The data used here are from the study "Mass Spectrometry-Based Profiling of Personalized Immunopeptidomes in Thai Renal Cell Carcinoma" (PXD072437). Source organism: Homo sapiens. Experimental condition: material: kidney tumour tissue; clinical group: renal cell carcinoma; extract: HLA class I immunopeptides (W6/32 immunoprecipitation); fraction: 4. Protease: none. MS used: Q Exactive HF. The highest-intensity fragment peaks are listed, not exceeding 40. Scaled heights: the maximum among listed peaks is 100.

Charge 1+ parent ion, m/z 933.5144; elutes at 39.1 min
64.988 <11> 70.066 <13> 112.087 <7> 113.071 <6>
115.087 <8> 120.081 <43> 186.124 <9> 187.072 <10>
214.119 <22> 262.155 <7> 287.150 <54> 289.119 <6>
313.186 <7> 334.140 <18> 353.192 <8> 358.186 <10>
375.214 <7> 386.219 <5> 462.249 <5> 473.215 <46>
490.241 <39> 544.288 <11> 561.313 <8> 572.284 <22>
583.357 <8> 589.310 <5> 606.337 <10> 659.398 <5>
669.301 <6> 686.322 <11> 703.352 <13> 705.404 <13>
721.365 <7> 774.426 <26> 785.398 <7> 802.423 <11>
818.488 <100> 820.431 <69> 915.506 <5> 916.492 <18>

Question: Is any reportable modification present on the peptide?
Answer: Modifications to report: none.

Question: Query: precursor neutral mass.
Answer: With 1.00728 as the proton mass, (m/z − 1.00728) × 1 = 932.507 Da.

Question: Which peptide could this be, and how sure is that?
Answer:
* DAFRVNVI (firm)

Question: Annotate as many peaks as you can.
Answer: 818.488 [y7+], 187.072 [b2+], 334.140 [b3+], 490.241 [b4+], 589.310 [b5+], 703.352 [b6+], 802.423 [b7+], 583.357 [y5-NH3+], 473.215 [b4-NH3+], 572.284 [b5-NH3+], 686.322 [b6-NH3+], 785.398 [b7-NH3+], 462.249 [a4+], 561.313 [a5+], 774.426 [a7+], 915.506 [precursor-H2O+], 916.492 [precursor-NH3+], 186.124 [int VN-CO], 214.119 [int VN], 313.186 [int VNV], 375.214 [int AFR], 112.087 [Imm-R-NH3], 120.081 [Imm-F]

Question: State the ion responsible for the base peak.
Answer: You are looking at y7+ at m/z 818.488, which corresponds to the last 7 residues (AFRVNVI), charge 1+.